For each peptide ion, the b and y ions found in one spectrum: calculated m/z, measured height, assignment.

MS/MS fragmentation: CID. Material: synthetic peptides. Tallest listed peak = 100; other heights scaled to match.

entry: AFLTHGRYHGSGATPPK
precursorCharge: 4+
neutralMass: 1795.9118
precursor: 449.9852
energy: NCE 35
mz_array: [147.1128, 171.1128, 219.1128, 221.6366, 244.1656, 257.1552, 284.4839, 314.1661, 316.1680, 329.1819, 332.1969, 341.2183, 357.6927, 380.8614, 392.2166, 409.8721, 409.8792, 426.2221, 428.8793, 433.2445, 442.2660, 452.5583, 455.5655, 473.7483, 486.2408, 489.2480, 513.3031, 518.5918, 542.2778, 550.9427, 570.3035, 570.3246, 575.9655, 585.8044, 614.3045, 614.3151, 627.3250, 642.8152, 657.3566, 678.3338, 682.8445, 714.3781, 728.8577, 733.3684, 777.3840, 783.4260, 789.9104, 851.4370, 863.4446, 946.4894, 1014.5003, 1140.5697]
intensity_array: [2, 2, 45, 3, 4, 1, 1, 1, 1, 2, 5, 28, 2, 4, 2, 17, 17, 3, 11, 11, 11, 1, 22, 1, 19, 100, 2, 2, 10, 2, 50, 50, 48, 1, 9, 9, 4, 10, 3, 20, 4, 3, 6, 1, 1, 1, 1, 1, 1, 1, 1, 1]
annotation: ["y1", "y3++", "b2", "y4++", "y2", "y5++", "y9+++", "b6++", "b8+++", "y7++", "b3", "y3", "y8++", "b10+++", "b7++", "b11+++", "y12+++", "y9++", "b12+++", "b4", "y4", "b13+++", "y13+++", "b8++", "b14+++", "y14+++", "y5", "b15+++", "b9++", "b16+++", "b5", "y6", "y16+++", "y11++", "b11++", "y12++", "b6", "b12++", "y7", "b13++", "y13++", "y8", "b14++", "y14++", "b15++", "b7", "y15++", "y9", "y16++", "b8", "y10", "b10"]

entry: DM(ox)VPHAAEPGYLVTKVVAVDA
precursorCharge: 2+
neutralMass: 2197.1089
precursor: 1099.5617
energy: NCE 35
mz_array: [375.1874, 459.1908, 474.2558, 511.2240, 573.3243, 589.3450, 592.7557, 596.2497, 649.2977, 666.3821, 667.2868, 698.8319, 701.4192, 738.3239, 749.3558, 766.4219, 802.4669, 813.4033, 862.9374, 867.3665, 870.4700, 901.5353, 912.4717, 918.9963, 947.9902, 964.4193, 968.5306, 997.5244, 1014.6194, 1021.4407, 1042.0482, 1055.0378, 1177.6827, 1184.5040, 1234.7042, 1297.5881, 1331.7570, 1396.6566, 1460.7996, 1497.7042, 1531.8367, 1602.8738, 1625.7992, 1724.8677, 1739.9326, 1823.9360, 1836.9855, 1894.9731, 1936.0538]
intensity_array: [1, 1, 2, 1, 1, 1, 4, 4, 5, 1, 7, 3, 6, 11, 3, 3, 7, 3, 23, 48, 2, 5, 42, 35, 38, 2, 41, 100, 8, 4, 19, 100, 1, 11, 2, 17, 28, 31, 7, 16, 8, 6, 3, 3, 1, 1, 4, 1, 1]
annotation: ["y4", "b4", "y5", "b10++", "y6", "y11++", "b11++", "b5", "b12++", "y13++", "b6", "b13++", "y7", "b7", "b14++", "y15++", "y8", "b15++", "b16++", "b8", "y17++", "y9", "b17++", "y18++", "b18++", "b9", "y19++", "b19++", "y10", "b10", "y20++", "b20++", "y11", "b11", "y12", "b12", "y13", "b13", "y14", "b14", "y15", "y16", "b15", "b16", "y17", "b17", "y18", "b18", "y19"]

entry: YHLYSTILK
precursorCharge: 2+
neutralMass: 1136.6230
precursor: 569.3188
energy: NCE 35
mz_array: [260.1969, 281.1840, 289.1421, 301.1295, 362.7156, 373.2809, 383.1819, 414.2136, 419.2577, 439.7240, 474.3286, 487.7871, 496.2660, 561.3607, 577.2769, 664.3090, 724.4240, 765.3566, 837.5081, 878.4407, 974.5670, 991.5247]
intensity_array: [3, 1, 1, 77, 1, 1, 1, 34, 1, 1, 2, 55, 1, 7, 2, 1, 55, 2, 100, 6, 2, 8]
annotation: ["y2", "y5++", "b4++", "b2", "y6++", "y3", "b6++", "b3", "y7++", "b7++", "y4", "y8++", "b8++", "y5", "b4", "b5", "y6", "b6", "y7", "b7", "y8", "b8"]

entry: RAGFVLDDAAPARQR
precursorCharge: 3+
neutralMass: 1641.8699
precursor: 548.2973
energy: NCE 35
mz_array: [175.1190, 228.1455, 230.1430, 266.1555, 285.1670, 303.1775, 314.1879, 322.6976, 349.7065, 380.2110, 385.2250, 432.2354, 437.7245, 442.7385, 459.2786, 473.2431, 500.2520, 530.3157, 531.3038, 557.2880, 606.3282, 627.3685, 644.3879, 670.8571, 679.8624, 698.4056, 708.3731, 734.8864, 743.8917, 759.4148, 769.4427, 874.4418, 884.4697, 945.4789, 999.4966, 1016.5160, 1112.5807, 1184.6058]
intensity_array: [7, 1, 1, 1, 1, 3, 22, 1, 4, 1, 100, 3, 2, 59, 2, 2, 4, 18, 11, 2, 3, 13, 6, 5, 2, 2, 8, 12, 16, 35, 2, 51, 1, 5, 1, 4, 1, 1]
annotation: ["y1", "b2", "y3++", "b5++", "b3", "y2", "y5++", "b6++", "y6++", "b7++", "y7++", "b4", "b8++", "y8++", "y3", "b9++", "y9++", "y4", "b5", "b11++", "y11++", "y5", "b6", "b13++", "y12++", "y6", "y13++", "b14++", "y14++", "b7", "y7", "b8", "y8", "b9", "y9", "b10", "y10", "b12"]

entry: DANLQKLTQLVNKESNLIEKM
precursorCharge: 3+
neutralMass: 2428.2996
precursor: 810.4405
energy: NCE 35
mz_array: [278.1533, 301.1143, 317.1856, 335.6796, 374.2071, 392.2216, 407.1959, 414.1983, 442.7455, 482.2444, 506.7747, 520.2800, 542.2569, 546.2919, 603.3134, 633.3640, 652.8476, 669.8724, 670.3519, 709.3896, 733.9199, 747.4069, 783.4359, 798.4412, 834.4390, 841.9572, 880.4847, 884.4836, 898.9787, 944.5322, 963.4816, 1008.5615, 1012.0627, 1012.5422, 1065.1035, 1076.5841, 1091.5765, 1122.1250, 1125.6262, 1140.6316, 1157.6436, 1205.6195, 1224.6947, 1304.6879, 1338.7375, 1417.7720, 1466.8325, 1545.8304, 1595.8751, 1646.8782, 1682.9072, 1759.9623, 1796.9501, 1888.0573, 1910.0342]
intensity_array: [15, 11, 1, 1, 1, 2, 17, 16, 4, 1, 4, 12, 10, 10, 17, 7, 8, 8, 9, 12, 3, 9, 36, 10, 28, 7, 49, 18, 35, 59, 47, 57, 35, 79, 33, 100, 20, 20, 28, 34, 1, 44, 40, 10, 13, 3, 3, 1, 2, 1, 1, 1, 1, 1, 1]
annotation: ["y2", "b3", "y5++", "b6++", "y6++", "b7++", "y3", "b4", "b8++", "y8++", "b9++", "y4", "b5", "y9++", "y10++", "y5", "y11++", "b12++", "b6", "y12++", "b13++", "y6", "b7", "b14++", "y7", "b15++", "y15++", "b8", "b16++", "y16++", "y8", "y17++", "b18++", "b9", "y18++", "b19++", "y9", "y19++", "b10", "b20++", "y20++", "y10", "b11", "y11", "b12", "y12", "b13", "y13", "b14", "y14", "b15", "y15", "b16", "y16", "b17"]

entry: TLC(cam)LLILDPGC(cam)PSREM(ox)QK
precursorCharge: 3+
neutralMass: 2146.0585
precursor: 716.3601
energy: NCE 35
mz_array: [215.1390, 275.1714, 276.1283, 354.1789, 375.1697, 397.6949, 422.2068, 446.2213, 488.2537, 526.2366, 551.2494, 554.7473, 601.3378, 603.2737, 660.7872, 707.3505, 773.8713, 794.3825, 798.9155, 827.5059, 830.4133, 863.4368, 886.9553, 891.4353, 936.9545, 942.5328, 966.9706, 1000.9838, 1023.5127, 1039.5856, 1096.6071, 1205.5402, 1256.6377]
intensity_array: [2, 1, 1, 1, 6, 4, 1, 1, 8, 3, 1, 2, 21, 90, 42, 9, 100, 2, 2, 16, 63, 1, 41, 3, 1, 10, 73, 1, 1, 1, 1, 2, 1]
annotation: ["b2", "y2", "y4++", "y5++", "b3", "y6++", "y3", "y7++", "b4", "y8++", "y4", "y9++", "b5", "y10++", "y11++", "y5", "y13++", "y6", "b14++", "b7", "y14++", "b15++", "y15++", "y7", "b16++", "b8", "y16++", "b17++", "y17++", "b9", "b10", "y10", "b11"]

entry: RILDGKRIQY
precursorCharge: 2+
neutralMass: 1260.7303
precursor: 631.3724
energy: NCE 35
mz_array: [182.0812, 270.1924, 310.1397, 342.2136, 354.2136, 383.2765, 420.2641, 423.2238, 440.2378, 476.8062, 496.7798, 498.3035, 540.8354, 553.3218, 555.3250, 579.3250, 683.4199, 707.4199, 764.4413, 839.5210, 879.4683, 952.6050, 992.5524, 1080.6637, 1105.6365]
intensity_array: [2, 3, 5, 3, 1, 6, 7, 3, 2, 14, 13, 98, 50, 7, 9, 10, 9, 4, 100, 8, 7, 10, 7, 3, 5]
annotation: ["y1", "b2", "y2", "b6++", "y5++", "b3", "b7++", "y3", "y7++", "b8++", "y8++", "b4", "b9++", "y9++", "b5", "y4", "b6", "y5", "y6", "b7", "y7", "b8", "y8", "b9", "y9"]

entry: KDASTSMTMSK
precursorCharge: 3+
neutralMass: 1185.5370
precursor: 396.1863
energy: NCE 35
mz_array: [147.1128, 158.0868, 183.0963, 233.6201, 234.1448, 244.1292, 252.1266, 295.6426, 299.1404, 315.1663, 342.6564, 361.1629, 365.1853, 393.1802, 402.1983, 411.6867, 466.2330, 472.2148, 477.2070, 503.2460, 520.7230, 529.7283, 590.2780, 597.2735, 684.3055, 721.3185, 785.3532, 822.3662]
intensity_array: [12, 2, 5, 14, 16, 5, 4, 38, 48, 4, 53, 30, 34, 1, 6, 25, 100, 8, 11, 47, 34, 37, 40, 57, 14, 7, 1, 1]
annotation: ["y1", "b3++", "y3++", "y4++", "y2", "b2", "b5++", "b6++", "y5++", "b3", "y6++", "b7++", "y3", "y7++", "b4", "b8++", "y4", "y9++", "b9++", "b5", "b10++", "y10++", "b6", "y5", "y6", "b7", "y7", "b8"]

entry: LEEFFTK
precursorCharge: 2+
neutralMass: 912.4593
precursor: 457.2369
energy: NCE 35
mz_array: [147.1128, 243.1339, 248.1605, 336.1736, 372.1765, 395.2289, 400.6949, 519.2449, 542.2973, 666.3134, 671.3399, 767.3610, 800.3825]
intensity_array: [1, 44, 4, 1, 6, 5, 1, 2, 13, 1, 100, 1, 15]
annotation: ["y1", "b2", "y2", "y5++", "b3", "y3", "y6++", "b4", "y4", "b5", "y5", "b6", "y6"]

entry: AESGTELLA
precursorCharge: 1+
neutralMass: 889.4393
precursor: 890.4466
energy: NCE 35
mz_array: [288.1190, 316.2231, 345.1405, 445.2657, 446.1881, 546.3134, 575.2308, 603.3348, 688.3148, 690.3668, 801.3989, 819.4094]
intensity_array: [1, 1, 1, 1, 1, 1, 6, 1, 33, 7, 100, 1]
annotation: ["b3", "y3", "b4", "y4", "b5", "y5", "b6", "y6", "b7", "y7", "b8", "y8"]

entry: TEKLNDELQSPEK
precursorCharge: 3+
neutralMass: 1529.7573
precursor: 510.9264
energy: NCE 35
mz_array: [147.1128, 180.0999, 187.1077, 230.6237, 231.0975, 276.1554, 293.6634, 294.6530, 351.1768, 351.1951, 359.1925, 373.2082, 415.6982, 415.7163, 460.2402, 472.2402, 472.2766, 473.2298, 530.2513, 536.2695, 579.7855, 586.3195, 588.2988, 628.3119, 650.8408, 692.8332, 701.3464, 701.3828, 715.3621, 830.3890, 830.4254, 943.4731, 945.4524, 1059.4952, 1071.5317, 1158.5637, 1172.5793]
intensity_array: [1, 1, 1, 2, 14, 3, 1, 7, 35, 35, 5, 12, 63, 63, 64, 63, 63, 7, 1, 23, 6, 9, 100, 1, 52, 11, 67, 67, 8, 42, 42, 8, 2, 1, 1, 1, 1]
annotation: ["y1", "b3++", "y3++", "y4++", "b2", "y2", "b5++", "y5++", "b6++", "y6++", "b3", "y3", "b7++", "y7++", "y4", "b8++", "b4", "y8++", "y9++", "b9++", "b10++", "b5", "y5", "b11++", "y11++", "b12++", "b6", "y6", "y12++", "b7", "y7", "b8", "y8", "y9", "b9", "b10", "y10"]